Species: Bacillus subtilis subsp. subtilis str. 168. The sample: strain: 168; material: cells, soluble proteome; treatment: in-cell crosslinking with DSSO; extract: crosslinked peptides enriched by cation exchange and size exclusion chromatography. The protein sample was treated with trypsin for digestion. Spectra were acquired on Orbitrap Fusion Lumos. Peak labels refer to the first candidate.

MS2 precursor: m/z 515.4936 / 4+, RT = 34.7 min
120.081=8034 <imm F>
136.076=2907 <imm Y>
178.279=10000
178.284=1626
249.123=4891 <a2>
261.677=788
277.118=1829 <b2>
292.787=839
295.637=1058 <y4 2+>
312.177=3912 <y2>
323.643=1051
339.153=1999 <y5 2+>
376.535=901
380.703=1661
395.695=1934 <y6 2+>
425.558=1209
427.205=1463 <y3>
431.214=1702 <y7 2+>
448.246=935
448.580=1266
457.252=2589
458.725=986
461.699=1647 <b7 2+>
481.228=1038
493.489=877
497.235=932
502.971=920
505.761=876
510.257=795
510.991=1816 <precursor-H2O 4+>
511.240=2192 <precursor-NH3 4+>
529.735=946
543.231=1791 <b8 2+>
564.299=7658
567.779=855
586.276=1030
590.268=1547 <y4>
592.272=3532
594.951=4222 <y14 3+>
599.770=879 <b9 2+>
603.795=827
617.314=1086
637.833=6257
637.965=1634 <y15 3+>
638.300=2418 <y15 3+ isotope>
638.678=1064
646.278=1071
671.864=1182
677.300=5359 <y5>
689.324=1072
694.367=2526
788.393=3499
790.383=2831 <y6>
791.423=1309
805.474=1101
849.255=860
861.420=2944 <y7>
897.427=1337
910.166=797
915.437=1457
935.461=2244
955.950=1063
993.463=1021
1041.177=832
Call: FENRPMM[Oxidation]YIALSYDHR
Probability: 0.70
Not ruled out: FENRPM[Oxidation]MYIALSYDHR (prob. 0.30)
The site of the modification is ambiguous.
Neutral mass: 2057.945 Da